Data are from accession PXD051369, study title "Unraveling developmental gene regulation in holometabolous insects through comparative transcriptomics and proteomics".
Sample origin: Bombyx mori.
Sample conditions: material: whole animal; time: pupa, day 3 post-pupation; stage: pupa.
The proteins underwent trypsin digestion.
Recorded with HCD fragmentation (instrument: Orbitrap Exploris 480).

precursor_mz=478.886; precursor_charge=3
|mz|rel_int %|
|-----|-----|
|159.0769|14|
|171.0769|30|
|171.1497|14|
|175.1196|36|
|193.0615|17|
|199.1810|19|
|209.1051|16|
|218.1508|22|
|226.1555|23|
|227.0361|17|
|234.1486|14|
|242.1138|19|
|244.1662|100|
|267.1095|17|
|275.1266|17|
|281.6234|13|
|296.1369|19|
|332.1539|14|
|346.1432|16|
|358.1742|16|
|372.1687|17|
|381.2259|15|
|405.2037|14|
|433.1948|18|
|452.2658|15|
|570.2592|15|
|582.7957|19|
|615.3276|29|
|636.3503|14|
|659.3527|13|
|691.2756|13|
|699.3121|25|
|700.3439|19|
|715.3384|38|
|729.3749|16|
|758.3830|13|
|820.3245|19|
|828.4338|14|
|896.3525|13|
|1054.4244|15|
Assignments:
y2 244.1662
y3 381.2259
y4 452.2658
y5 615.3276
y9++ 570.2592
b2 159.0769
b3 296.1369
b4 433.1948
b5++ 281.6234
b6 691.2756
b6++ 346.1432
b7 820.3245
b9 1054.4244
y2-H2O 226.1555
a4 405.2037
internal YAH 372.1687
Call: SAHHEEEYAHPK (prob. 99%)
Modifications: none
Matched intensity: 44%
Bond coverage: 9 of 11
Measured neutral mass: 1433.636 Da
Termini: one end was not made by the enzyme
Order not fixed by the main ion series: S1-A2, P11-K12